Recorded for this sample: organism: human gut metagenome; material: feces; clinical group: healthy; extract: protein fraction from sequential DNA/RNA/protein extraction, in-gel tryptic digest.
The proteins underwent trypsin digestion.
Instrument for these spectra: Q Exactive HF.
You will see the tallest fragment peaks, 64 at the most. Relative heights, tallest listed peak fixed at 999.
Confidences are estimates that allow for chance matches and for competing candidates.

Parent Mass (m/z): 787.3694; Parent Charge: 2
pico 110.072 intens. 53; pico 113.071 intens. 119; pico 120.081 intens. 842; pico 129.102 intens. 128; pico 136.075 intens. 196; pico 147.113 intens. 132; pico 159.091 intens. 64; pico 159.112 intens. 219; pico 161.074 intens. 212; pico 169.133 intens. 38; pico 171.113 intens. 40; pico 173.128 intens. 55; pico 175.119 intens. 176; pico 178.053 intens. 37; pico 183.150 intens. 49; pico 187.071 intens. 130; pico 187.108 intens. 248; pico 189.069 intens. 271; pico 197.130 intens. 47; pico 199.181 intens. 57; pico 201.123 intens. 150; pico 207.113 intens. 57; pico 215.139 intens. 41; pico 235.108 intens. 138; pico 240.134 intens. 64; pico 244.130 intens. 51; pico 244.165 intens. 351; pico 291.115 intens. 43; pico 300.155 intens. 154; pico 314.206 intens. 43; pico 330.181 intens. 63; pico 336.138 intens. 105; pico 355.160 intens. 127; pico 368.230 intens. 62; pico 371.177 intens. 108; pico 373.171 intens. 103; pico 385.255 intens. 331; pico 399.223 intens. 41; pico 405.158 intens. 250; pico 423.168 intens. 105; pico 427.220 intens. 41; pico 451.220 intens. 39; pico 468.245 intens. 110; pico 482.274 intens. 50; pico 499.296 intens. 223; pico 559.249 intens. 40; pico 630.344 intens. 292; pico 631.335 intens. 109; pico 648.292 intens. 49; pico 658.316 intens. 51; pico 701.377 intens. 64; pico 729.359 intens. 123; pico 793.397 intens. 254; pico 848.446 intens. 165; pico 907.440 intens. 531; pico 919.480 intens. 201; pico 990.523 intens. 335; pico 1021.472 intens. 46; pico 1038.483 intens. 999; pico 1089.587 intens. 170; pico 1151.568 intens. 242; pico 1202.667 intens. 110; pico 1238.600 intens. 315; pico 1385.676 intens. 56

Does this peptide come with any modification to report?
No reportable modification.

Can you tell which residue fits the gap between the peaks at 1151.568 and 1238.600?
A residue mass of 87.032, that of serine (S), matches the observed gap of 87.032.

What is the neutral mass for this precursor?
1572.724 Da, obtained as 2 × (m/z − 1.00728).

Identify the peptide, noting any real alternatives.
GMFSIMNYMNPLR - 99%

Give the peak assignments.
- y1, 175.119
- y3, 385.255
- y4, 499.296
- y5, 630.344
- y6, 793.397
- y7, 907.440
- y8, 1038.483
- y9, 1151.568
- y10, 1238.600
- y11, 1385.676
- b2, 189.069
- b3, 336.138
- b4, 423.168
- y3-NH3, 368.230
- y4-NH3, 482.274
- b4-H2O, 405.158
- a2, 161.074
- int(SI-CO), 173.128
- int(SI), 201.123
- int(FS-CO), 207.113
- int(FS), 235.108
- Imm-F, 120.081
- Imm-Y, 136.075
Another precursor seems to contribute: SVGELVAAFADATVPK/2 at m/z 787.93, with y1 147.113, b2 187.108, b3 244.130, y2 244.165, b4 373.171, y7 701.377, y8 848.446, y9 919.480, y10 990.523, y11 1089.587, y12 1202.667